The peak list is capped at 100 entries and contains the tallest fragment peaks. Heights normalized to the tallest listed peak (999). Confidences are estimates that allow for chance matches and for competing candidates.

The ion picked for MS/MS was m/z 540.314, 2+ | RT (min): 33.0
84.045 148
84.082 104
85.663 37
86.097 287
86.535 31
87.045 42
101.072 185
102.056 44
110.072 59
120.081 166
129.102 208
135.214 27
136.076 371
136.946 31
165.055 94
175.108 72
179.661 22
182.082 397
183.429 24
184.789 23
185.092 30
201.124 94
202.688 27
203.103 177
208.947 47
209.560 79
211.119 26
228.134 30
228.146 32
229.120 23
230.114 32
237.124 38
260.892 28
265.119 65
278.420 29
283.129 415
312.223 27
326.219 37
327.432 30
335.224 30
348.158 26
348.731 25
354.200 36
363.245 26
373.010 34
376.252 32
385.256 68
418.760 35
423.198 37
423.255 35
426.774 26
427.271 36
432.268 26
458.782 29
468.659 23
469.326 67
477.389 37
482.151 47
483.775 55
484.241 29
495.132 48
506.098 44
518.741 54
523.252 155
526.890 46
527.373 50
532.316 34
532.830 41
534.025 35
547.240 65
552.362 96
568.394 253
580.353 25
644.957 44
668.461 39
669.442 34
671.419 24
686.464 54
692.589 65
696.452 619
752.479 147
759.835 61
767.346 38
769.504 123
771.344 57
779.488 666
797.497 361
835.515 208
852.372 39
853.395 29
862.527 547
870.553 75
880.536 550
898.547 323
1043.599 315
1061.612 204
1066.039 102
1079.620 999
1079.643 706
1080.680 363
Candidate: ARKLVQTTY
Reliability: almost certain
PTMs: none | Elemental formula: C48H82N14O14 | Calculated monoisotopic mass: 1078.6135 Da | Bond coverage: 6 of 8 | Protein: Methionine aminopeptidase 1 (METAP1, P53582) | Residues: 245-253 | Taxon: Homo sapiens | Measured neutral mass: 1078.613 Da | Residues the ladder does not order: A1-R2, K3-L4
Explained peaks:
| m/z | ion |
|---|---|
| 182.082 | y1 |
| 283.129 | y2 |
| 228.146 | b2 |
| 469.326 | b4 |
| 568.394 | b5 |
| 696.452 | b6 |
| 348.731 | b6²⁺ |
| 797.497 | b7 |
| 898.547 | b8 |
| 265.119 | y2-H2O |
| 211.119 | b2-NH3 |
| 779.488 | b7-H2O |
| 880.536 | b8-H2O |
| 668.461 | a6 |
| 769.504 | a7 |
| 870.553 | a8 |
| 1079.620 | p |
| 84.045 | imm(Q-NH3) |
| 84.082 | imm(K-NH3) |
| 86.097 | imm(L/I) |
| 101.072 | imm(Q) |
| 136.076 | imm(Y) |

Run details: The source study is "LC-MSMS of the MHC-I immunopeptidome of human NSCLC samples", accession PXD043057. Source organism: Homo sapiens. Sample conditions: material: lung tumor tissue; clinical group: non-small cell lung carcinoma; extract: MHC class I immunoprecipitation (W6/32), eluted peptides. These peptides were analyzed without prior protease digestion. Which instrument? orbitrap.